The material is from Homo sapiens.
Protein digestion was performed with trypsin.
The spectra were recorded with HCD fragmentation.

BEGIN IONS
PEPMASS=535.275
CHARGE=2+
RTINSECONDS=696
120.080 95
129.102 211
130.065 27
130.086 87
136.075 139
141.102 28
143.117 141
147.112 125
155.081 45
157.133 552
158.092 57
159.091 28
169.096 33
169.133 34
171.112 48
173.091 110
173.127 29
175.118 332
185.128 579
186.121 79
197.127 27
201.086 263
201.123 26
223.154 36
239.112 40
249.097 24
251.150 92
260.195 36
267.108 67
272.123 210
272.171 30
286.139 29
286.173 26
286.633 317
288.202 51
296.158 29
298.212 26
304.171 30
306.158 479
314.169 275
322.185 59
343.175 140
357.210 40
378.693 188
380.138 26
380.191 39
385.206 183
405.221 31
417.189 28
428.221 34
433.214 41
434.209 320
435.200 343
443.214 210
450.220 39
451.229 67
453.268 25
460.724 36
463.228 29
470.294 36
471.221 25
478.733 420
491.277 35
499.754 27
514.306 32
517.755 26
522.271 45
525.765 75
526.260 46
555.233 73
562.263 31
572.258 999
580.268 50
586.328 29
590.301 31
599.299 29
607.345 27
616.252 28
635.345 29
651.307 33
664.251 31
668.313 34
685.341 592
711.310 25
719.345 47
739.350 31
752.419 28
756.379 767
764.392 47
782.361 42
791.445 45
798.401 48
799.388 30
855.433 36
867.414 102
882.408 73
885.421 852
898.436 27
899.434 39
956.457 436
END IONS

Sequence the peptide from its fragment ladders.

The precursor ion (m/z 535.275, charge 2+) has a neutral mass of 1068.535 Da.

y series, read from the C-terminus, starting from water plus a proton (19.018):
y1 175.118: +156.100 = R
y2 306.158: +131.040 = M
y3 435.200: +129.042 = E
y4 572.258: +137.058 = H
y5 685.341: +113.083 = L/I
y6 756.379: +71.038 = A
y7 885.421: +129.042 = a gap consistent with E
y8 956.457: +71.036 = A
Last y ion to whole peptide (MH+): 113.09 = L/I

Stepping through the b ions from the N-terminus, beginning from a proton (1.007):
b2 185.128: +184.121 = a gap, perhaps A + L/I
b3 314.169: +129.041 = a gap consistent with E
b4 385.206: +71.037 = A
b6 635.345: +250.139 = a gap, perhaps H + L/I
b7 764.392: +129.047 = E
Spacing between the final b ion and MH+ minus water: 287.14 = a gap, perhaps M + R, or T + W

These singly charged ions give only part of the sequence: LA{129.041}ALHEMR. Read L as L or I.

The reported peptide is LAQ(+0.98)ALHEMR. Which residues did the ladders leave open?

Q(+0.98) accounts for the 129.041 gap (calc. 129.043).
Calculated mass 1068.539 Da; observed 1068.535 Da.

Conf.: 99%
Peak labels: 175.12 -> y_1 | 306.16 -> y_2 | 435.20 -> y_3 | 572.26 -> y_4 | 286.63 -> y_4++ | 685.34 -> y_5 | 343.18 -> y_5++ | 756.38 -> y_6 | 378.69 -> y_6++ | 885.42 -> y_7 | 443.21 -> y_7++ | 956.46 -> y_8 | 478.73 -> y_8++ | 185.13 -> b_2 | 314.17 -> b_3 | 385.21 -> b_4 | 635.35 -> b_6 | 764.39 -> b_7 | 158.09 -> y_1-NH3 | 417.19 -> y_3-H2O | 555.23 -> y_4-NH3 | 668.31 -> y_5-NH3 | 739.35 -> y_6-NH3 | 867.41 -> y_7-H2O | 434.21 -> y_7-H2O++ | 296.16 -> b_3-H2O | 157.13 -> a_2 | 286.17 -> a_3 | 357.21 -> a_4 | 173.09 -> int AQ(+0.98)-CO | 201.09 -> int AQ(+0.98) | 223.15 -> int LH-CO | 239.11 -> int HE-CO | 249.10 -> int HE-H2O | 251.15 -> int LH | 267.11 -> int HE | 272.12 -> int AQ(+0.98)A | 322.19 -> int ALH | 380.19 -> int LHE | 451.23 -> int Q(+0.98)ALH